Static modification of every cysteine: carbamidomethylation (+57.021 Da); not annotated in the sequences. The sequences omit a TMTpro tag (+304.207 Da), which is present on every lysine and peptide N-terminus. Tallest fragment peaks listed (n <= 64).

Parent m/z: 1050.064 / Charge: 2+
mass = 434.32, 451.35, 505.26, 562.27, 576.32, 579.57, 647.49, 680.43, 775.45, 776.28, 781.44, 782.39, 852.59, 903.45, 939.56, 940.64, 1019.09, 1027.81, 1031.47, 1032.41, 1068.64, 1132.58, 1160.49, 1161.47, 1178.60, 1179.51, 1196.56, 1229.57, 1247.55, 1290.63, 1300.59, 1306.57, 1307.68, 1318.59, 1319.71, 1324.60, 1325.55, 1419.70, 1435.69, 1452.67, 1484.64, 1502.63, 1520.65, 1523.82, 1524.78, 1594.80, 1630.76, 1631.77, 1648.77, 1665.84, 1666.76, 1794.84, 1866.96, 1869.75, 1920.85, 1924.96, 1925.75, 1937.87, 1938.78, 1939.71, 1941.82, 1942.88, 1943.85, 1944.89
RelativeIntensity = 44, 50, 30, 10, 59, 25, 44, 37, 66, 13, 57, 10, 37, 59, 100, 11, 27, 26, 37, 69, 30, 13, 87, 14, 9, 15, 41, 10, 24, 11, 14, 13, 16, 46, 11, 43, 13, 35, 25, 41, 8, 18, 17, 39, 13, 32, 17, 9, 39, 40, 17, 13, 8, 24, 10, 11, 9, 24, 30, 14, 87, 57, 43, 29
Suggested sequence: EAAAQQQESATTQK (confidence 99%)
Molecular formula: C75[13C]14H149N21[15N]4O32 | Cleavages seen: 13 of 13 | Precursor neutral mass: 2098.113 Da | Order taken from the database: none
Ions assigned: b1 at 434.32, y1 at 451.35, b2 at 505.26, y2-NH3 at 562.27, b3 at 576.32, b4 at 647.49, y3 at 680.43, b5 at 775.45, b5 iso1 at 776.28, y4 at 781.44, y4 iso1 at 782.39, y5 at 852.59, b6 at 903.45, y6 at 939.56, y6 iso1 at 940.64, b7 at 1031.47, y7 at 1068.64, a8 at 1132.58, b8 at 1160.49, b8 iso1 at 1161.47, y8-H2O at 1178.60, y8-NH3 at 1179.51, y8 at 1196.56, b9-H2O at 1229.57, b9 at 1247.55, a10 at 1290.63, b10-H2O at 1300.59, y9-H2O at 1306.57, y9-NH3 at 1307.68, b10 at 1318.59, b10 iso1 at 1319.71, y9 at 1324.60, y9 iso1 at 1325.55, b11 at 1419.70, y10-NH3 at 1435.69, y10 at 1452.67, b12-H2O at 1502.63, b12 at 1520.65, y11 at 1523.82, y11 iso1 at 1524.78, y12 at 1594.80, b13-H2O at 1630.76, b13 at 1648.77, y13 at 1665.84, y13 iso1 at 1666.76

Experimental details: The sample was sourced from Mus musculus. Conditions of this sample: material: retina; mixed conditions: nine mouse strains at 4, 12 and 18 months, both sexes, plus pooled carrier channel. For digestion, trypsin was used. Spectra were recorded on Orbitrap Eclipse using CID fragmentation. Low-resolution MS/MS; allow 0.5 m/z on fragment masses.